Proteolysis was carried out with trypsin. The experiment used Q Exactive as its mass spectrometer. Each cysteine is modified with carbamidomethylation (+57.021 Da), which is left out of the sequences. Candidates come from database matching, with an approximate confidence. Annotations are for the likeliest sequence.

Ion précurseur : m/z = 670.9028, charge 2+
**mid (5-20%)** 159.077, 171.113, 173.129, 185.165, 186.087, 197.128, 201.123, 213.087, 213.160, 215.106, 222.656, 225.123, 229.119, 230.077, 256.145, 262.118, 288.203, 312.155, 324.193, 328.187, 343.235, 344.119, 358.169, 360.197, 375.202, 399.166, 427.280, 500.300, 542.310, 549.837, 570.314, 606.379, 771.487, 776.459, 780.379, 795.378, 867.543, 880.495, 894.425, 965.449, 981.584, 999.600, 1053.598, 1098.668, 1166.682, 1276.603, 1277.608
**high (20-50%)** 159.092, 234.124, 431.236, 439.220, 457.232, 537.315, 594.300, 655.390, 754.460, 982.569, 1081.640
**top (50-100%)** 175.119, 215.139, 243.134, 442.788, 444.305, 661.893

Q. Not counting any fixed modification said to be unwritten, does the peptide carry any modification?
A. Negative.

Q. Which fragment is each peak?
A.
175.119 y1
185.165 internal IV-CO
201.123 internal DL-CO
213.160 internal IV
215.139 a2
225.123 b2-H2O
229.119 internal DL
243.134 b2
288.203 y2
324.193 b3-H2O
328.187 internal IVD
427.280 y3-NH3
439.220 b4-H2O
442.788 y7++
444.305 y3
457.232 b4
500.300 y8++
542.310 y4-NH3
549.837 y9++
570.314 b5
606.379 y10++
655.390 y5-NH3
661.893 prec-H2O++
754.460 y6-NH3
771.487 y6
867.543 y7-NH3
981.584 y8-H2O
982.569 y8-NH3
999.600 y8
1053.598 b9
1081.640 y9-NH3
1098.668 y9
1166.682 b10

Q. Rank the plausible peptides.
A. EIVDLVLDRIR
Confidence in the match: 99%

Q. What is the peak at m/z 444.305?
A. What appears at m/z 444.305 is y3, namely the last 3 residues (RIR), charge 1+.

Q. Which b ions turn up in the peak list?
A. b2, b4, b5, b9 and b10.

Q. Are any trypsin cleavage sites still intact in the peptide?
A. The chain stayed uncut after R9, which makes 1.

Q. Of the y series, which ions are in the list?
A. y1, y2, y3, y6, y7, y8, y9 and y10.